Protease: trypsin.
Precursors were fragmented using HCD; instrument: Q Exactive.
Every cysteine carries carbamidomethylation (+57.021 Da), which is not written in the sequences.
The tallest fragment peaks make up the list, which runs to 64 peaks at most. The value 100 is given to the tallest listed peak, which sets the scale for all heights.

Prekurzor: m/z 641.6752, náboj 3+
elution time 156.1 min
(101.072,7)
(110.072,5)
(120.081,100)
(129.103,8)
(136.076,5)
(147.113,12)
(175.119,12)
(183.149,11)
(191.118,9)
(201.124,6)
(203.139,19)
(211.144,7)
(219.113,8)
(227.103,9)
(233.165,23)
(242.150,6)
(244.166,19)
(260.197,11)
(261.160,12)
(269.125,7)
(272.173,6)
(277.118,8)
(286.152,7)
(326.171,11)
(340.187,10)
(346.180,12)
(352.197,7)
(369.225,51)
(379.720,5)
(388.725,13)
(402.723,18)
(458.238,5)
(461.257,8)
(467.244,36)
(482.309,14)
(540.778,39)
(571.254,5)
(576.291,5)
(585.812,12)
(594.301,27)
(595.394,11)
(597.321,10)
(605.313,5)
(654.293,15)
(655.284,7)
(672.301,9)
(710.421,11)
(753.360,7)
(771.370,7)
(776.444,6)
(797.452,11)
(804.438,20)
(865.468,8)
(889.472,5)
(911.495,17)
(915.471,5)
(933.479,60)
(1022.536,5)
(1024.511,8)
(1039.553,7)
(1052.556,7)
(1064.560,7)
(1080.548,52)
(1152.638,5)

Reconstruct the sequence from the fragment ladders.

The precursor is at m/z 641.6752, its charge is 3+, and its neutral mass is 1922.004 Da.

Series: y; read from: C-terminus; start: water plus a proton (19.018):
y1 175.119: +156.101 = R
y2 272.173: +97.054 = P
y3 369.225: +97.052 = P
y4 482.309: +113.084 = L/I
y5 595.394: +113.085 = L/I
y6 710.421: +115.027 = D
y7 797.452: +87.031 = S
y8 911.495: +114.043 = N
y9 1039.553: +128.058 = Q
y10 1152.638: +113.085 = L/I
Mass difference, last y ion to MH+: 770.37 = residues not identified by this step

b-ion ladder, read starting at the N-terminus, from a single proton (1.007):
b2 227.103: +226.096 = possibly E + P
b3 326.171: +99.068 = V
b5 571.254: +245.083 = possibly M + N
b6 672.301: +101.047 = T
b7 771.370: +99.069 = V

Sequence with mass gaps: {226.096}V{245.083}TVLQNSDLLPPR. I and L are not distinguished.

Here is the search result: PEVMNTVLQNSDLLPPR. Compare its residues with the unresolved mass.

226.096: PE, 226.095 by calculation
245.083: MN, 245.083 by calculation
The whole peptide comes to 1921.993 Da, against 1922.004 measured.

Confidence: 90%
Peaks accounted for: 175.119 is y1, 272.173 is y2, 369.225 is y3, 482.309 is y4, 595.394 is y5, 710.421 is y6, 797.452 is y7, 911.495 is y8, 1039.553 is y9, 1152.638 is y10, 227.103 is b2, 326.171 is b3, 571.254 is b5, 672.301 is b6, 771.370 is b7, 352.197 is y3-NH3, 1022.536 is y9-NH3, 654.293 is b6-H2O, 753.360 is b7-H2O, 101.072 is Imm-Q